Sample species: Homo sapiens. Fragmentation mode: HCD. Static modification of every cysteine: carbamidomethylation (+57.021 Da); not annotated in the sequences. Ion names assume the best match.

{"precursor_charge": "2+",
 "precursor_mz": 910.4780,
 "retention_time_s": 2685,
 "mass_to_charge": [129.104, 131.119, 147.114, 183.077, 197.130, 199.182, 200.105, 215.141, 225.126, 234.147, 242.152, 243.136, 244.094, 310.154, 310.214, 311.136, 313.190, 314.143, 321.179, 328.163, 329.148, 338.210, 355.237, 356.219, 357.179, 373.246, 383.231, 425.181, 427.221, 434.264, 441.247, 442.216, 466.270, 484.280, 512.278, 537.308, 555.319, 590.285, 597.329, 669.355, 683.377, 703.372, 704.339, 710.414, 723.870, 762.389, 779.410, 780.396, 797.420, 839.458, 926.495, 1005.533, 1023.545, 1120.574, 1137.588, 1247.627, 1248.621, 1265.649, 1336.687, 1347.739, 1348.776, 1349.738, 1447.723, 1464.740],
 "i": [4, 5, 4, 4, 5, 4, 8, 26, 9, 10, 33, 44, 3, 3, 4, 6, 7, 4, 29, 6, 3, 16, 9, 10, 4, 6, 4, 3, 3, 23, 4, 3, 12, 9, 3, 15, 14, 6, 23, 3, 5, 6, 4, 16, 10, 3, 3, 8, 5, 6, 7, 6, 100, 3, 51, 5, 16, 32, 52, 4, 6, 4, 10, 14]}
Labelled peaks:
1023.55 → y9
1336.69 → y12
1137.59 → y10
243.14 → b2
242.15 → internal LQ
1265.65 → y11
321.18 → y3
215.14 → a2
597.33 → y5
434.26 → y4
710.41 → y6
1248.62 → y11-NH3
338.21 → b3-H2O
537.31 → b5-H2O
1464.74 → y13
555.32 → b5
466.27 → b4-H2O
356.22 → b3
234.15 → y2
1447.72 → y13-NH3
723.87 → y13-H2O++
355.24 → internal LLQ
484.28 → b4
225.13 → b2-H2O
200.11 → internal QA
780.40 → b7-NH3
926.50 → y8
313.19 → internal LQA
839.46 → y7
590.29 → internal PSELY
703.37 → internal PSELYL
1005.53 → y9-H2O
328.16 → internal QAQ
1247.63 → y11-H2O
797.42 → b7
683.38 → b6
147.11 → y1
441.25 → internal LQAQ
129.10 → y1-H2O
427.22 → internal PSEL
779.41 → b7-H2O
512.28 → y9++
Top hit: ELLQAQNPSELYLSSK
Conf.: confident, 99%
Modified residues: none
Intensity explained: 88%
Source protein: BAG family molecular chaperone regulator 5 (BAG5, Q9UL15)
Residues: 292-307
Species: Homo sapiens
Observed mass: 1818.941 Da
Order not fixed by the main ion series: E1-L2